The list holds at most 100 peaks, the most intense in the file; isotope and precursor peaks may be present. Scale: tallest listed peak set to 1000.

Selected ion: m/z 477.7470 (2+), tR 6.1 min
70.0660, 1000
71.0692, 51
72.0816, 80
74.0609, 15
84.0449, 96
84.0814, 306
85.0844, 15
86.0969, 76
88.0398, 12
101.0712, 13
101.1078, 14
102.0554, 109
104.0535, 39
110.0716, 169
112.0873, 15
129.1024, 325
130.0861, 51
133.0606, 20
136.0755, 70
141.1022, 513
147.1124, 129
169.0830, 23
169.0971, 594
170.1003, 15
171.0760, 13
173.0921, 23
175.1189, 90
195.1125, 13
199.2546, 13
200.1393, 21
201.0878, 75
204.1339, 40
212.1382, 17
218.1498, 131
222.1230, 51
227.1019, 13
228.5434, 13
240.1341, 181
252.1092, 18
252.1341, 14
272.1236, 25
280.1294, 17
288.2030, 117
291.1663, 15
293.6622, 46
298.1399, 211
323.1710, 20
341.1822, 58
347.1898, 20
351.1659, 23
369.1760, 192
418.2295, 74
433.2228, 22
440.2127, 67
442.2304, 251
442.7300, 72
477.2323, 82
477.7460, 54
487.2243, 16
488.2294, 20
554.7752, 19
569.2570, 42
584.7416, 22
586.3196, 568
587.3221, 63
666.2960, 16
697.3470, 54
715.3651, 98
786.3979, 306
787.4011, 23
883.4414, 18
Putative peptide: APAEPAAEAK
Certainty: very strong
Monoisotopic mass: 953.4818 Da; Error: -2.5 ppm; Cleavages seen: 8 of 9; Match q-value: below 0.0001; From protein: Uncharacterized protein (MXAN_6673, Q1CXT3); Position in protein: 139-148; Species: Myxococcus xanthus
Identified fragments: 70.0660 immonium P, 71.0692 immonium P M+1, 84.0449 immonium E-18, 84.0814 immonium K-17, 85.0844 immonium K-17 M+1, 101.1078 immonium K, 102.0554 immonium E, 129.1024 y1-18, 130.0861 y1-17, 141.1022 a2, 147.1124 y1, 169.0971 b2, 170.1003 b2 M+1, 173.0921 AE-28 internal, 200.1393 y2-18, 201.0878 AE internal, 212.1382 a3, 218.1498 y2, 222.1230 b3-18, 227.1019 EP internal, 240.1341 b3, 272.1236 AAE internal, 280.1294 PAE-18 internal, 293.6622 y6^2, 298.1399 PAE internal, 341.1822 a4, 347.1898 y3, 351.1659 b4-18, 369.1760 b4, 418.2295 y4, 433.2228 y9-18^2, 440.2127 PAAEA internal, 442.2304 y9^2, 442.7300 y9^2 M+1, 477.7460 p^2, 586.3196 y6, 587.3221 y6 M+1, 697.3470 y7-18, 715.3651 y7, 786.3979 y8, 787.4011 y8 M+1, 883.4414 y9

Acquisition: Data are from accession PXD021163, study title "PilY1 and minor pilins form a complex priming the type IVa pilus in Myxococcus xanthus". Species sampled: Myxococcus xanthus DK 1622. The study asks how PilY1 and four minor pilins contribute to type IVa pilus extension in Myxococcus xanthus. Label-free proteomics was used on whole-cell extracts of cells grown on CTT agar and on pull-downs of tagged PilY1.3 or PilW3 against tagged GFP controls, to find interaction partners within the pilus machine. Sample conditions: strain: DK1622 derivative. Proteolysis: trypsin. Spectra were acquired on Q Exactive.